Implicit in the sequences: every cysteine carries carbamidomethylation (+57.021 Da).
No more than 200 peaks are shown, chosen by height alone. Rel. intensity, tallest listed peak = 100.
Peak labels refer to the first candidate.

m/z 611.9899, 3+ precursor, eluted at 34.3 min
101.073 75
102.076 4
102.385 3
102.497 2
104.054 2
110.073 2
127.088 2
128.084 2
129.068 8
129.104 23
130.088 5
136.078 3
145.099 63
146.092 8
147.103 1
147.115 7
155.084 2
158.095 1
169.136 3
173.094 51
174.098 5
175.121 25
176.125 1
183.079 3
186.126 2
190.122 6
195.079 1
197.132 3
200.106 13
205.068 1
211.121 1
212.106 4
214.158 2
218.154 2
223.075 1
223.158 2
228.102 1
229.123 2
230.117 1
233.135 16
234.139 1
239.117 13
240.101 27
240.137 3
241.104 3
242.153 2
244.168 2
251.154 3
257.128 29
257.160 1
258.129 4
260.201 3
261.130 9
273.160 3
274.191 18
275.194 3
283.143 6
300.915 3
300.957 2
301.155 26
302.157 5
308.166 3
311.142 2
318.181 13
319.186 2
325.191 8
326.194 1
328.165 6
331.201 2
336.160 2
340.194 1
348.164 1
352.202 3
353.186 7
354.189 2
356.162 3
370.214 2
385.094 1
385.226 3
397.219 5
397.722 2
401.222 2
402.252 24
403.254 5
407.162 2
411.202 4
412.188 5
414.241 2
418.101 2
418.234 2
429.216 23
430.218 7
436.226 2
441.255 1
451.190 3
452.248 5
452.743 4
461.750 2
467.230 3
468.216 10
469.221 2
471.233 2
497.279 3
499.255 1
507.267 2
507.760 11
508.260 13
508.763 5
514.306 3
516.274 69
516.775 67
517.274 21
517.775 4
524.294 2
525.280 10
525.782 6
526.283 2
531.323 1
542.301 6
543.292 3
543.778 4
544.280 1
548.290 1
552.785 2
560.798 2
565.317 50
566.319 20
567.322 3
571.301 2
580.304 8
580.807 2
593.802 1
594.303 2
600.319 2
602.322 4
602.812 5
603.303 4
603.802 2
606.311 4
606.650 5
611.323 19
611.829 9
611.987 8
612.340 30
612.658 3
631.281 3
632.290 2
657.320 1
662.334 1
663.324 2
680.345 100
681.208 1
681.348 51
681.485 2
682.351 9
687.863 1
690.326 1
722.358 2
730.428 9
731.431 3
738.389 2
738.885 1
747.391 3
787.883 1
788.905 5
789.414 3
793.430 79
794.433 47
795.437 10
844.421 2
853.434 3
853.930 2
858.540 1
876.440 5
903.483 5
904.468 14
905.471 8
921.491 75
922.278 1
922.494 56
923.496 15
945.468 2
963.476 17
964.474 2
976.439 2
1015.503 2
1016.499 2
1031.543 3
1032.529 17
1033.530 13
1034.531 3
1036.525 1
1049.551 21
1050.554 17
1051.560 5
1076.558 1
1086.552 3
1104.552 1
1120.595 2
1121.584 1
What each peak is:
101.073	imm(Q)
102.076	imm(Q) M+1
104.054	imm(M)
129.104	y1-H2O
130.088	y1-NH3
147.115	y1
240.137	b2-H2O
260.201	y2
331.201	a3
499.255	b5-H2O
606.311	parent-NH3^3
606.650	parent-NH3^3 M+1
611.987	parent^3
687.863	y12^2
722.358	b13^2
730.428	y6
731.431	y6 M+1
738.389	y13^2
738.885	y13^2 M+1
787.883	b14^2
788.905	y14^2
789.414	y14^2 M+1
844.421	b15^2
853.434	y15^2
853.930	y15^2 M+1
976.439	b9
Putative peptide: KETTGDDTQKPELMIK
Conf.: 70%
Neutral mass: 1832.948 Da
Likely also present: M[Oxidation]LSESEISSPK (2+, m/z 612.30): y2 244.168, b2 261.130, b3 348.164, y4 418.234, y5 531.323, y8 876.440, y9 963.476, y10 1076.558

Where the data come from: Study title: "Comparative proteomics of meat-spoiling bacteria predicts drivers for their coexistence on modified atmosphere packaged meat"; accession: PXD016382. Conditions of this sample: material: bacterial cells; medium: meat simulation medium; time: exponential growth phase. Cleavage enzyme: trypsin. How were the spectra acquired? On Q Exactive HF-X, using HCD.